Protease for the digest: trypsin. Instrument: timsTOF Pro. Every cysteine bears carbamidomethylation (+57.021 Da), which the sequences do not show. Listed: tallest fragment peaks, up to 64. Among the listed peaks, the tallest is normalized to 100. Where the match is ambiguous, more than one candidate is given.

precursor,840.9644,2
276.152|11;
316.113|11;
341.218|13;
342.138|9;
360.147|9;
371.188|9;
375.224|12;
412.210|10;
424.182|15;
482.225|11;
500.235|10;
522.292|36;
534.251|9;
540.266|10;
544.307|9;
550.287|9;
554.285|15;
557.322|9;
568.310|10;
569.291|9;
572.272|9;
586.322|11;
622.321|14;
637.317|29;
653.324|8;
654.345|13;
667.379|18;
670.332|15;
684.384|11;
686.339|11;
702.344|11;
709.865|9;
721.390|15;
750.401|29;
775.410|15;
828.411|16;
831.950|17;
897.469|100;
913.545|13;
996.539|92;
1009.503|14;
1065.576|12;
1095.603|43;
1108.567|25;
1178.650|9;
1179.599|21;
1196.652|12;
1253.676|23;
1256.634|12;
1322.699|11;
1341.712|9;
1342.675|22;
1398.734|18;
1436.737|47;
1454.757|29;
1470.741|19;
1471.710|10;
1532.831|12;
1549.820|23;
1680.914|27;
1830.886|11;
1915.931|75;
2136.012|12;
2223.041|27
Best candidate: ILNSGTVVFLDFVEK 99%
Mods: none
Theoretical neutral mass: 1679.9134 Da
Precursor error: +0.5 ppm
Cleavages seen: 12 of 14
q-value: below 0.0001
Measured neutral mass: 1679.914 Da
Explained peaks: y2 = 276.152 | b3 = 341.218 | y3 = 375.224 | y4 = 522.292 | b6-H2O = 568.310 | b6-NH3 = 569.291 | b6 = 586.322 | y5 = 637.317 | b7-H2O = 667.379 | y6 = 750.401 | y14-H2O 2+ = 775.410 | parent-H2O 2+ = 831.950 | y7 = 897.469 | y8 = 996.539 | y9 = 1095.603 | y10-H2O = 1178.650 | y10 = 1196.652 | y11 = 1253.676 | y12-H2O = 1322.699 | y13-H2O = 1436.737 | y13 = 1454.757 | y14-H2O = 1549.820 | parent = 1680.914